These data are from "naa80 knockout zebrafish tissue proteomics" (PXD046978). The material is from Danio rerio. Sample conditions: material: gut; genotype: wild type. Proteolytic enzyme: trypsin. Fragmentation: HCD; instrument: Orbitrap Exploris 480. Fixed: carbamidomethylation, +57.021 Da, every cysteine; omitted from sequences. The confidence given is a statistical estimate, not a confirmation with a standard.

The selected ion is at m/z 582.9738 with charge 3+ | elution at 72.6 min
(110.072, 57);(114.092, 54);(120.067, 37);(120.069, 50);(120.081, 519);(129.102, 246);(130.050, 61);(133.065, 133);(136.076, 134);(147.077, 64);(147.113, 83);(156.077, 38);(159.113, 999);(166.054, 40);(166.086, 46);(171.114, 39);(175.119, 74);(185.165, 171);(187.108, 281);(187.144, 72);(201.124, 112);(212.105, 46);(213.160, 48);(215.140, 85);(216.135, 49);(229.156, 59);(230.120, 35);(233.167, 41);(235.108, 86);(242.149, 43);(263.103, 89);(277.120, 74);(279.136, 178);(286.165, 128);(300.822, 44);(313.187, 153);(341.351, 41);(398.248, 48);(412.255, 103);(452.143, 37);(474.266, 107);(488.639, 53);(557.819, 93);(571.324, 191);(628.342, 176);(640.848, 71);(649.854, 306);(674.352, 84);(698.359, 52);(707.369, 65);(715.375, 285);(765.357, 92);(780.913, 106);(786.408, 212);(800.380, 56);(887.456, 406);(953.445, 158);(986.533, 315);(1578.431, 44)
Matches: {"SVFDPSKVTASGPGLER": "very strong, 99%"}
Elemental formula: C76H123N21O26; Calculated mass: 1745.8948 Da; Intensity explained: 67%; Backbone bonds with an ion: 12 of 16; Protein: Filamin-C isoform X1 (flncb, A0AC58J9J5); Position in protein: 1201-1217; Taxon: Danio rerio; Cleavage: one end was not made by the enzyme; Stretches of unproven order: S1-V2, P5-S6, G14-E16
Ions assigned: 120.081 imm F; 159.113 a2; 171.114 internal-GL; 175.119 y1; 187.108 b2; 201.124 internal-VT; 212.105 internal-GPG; 216.135 internal-SK; 235.108 internal-FD-28; 263.103 internal-FD; 286.165 y5^2+; 313.187 internal-PSK; 412.255 internal-PSKV; 474.266 y4; 557.819 y11^2+; 571.324 y5; 628.342 y6; 640.848 y13-18^2+; 649.854 y13^2+; 698.359 y7-17; 707.369 y14^2+; 715.375 y7; 780.913 y15^2+; 786.408 y8; 887.456 y9; 986.533 y10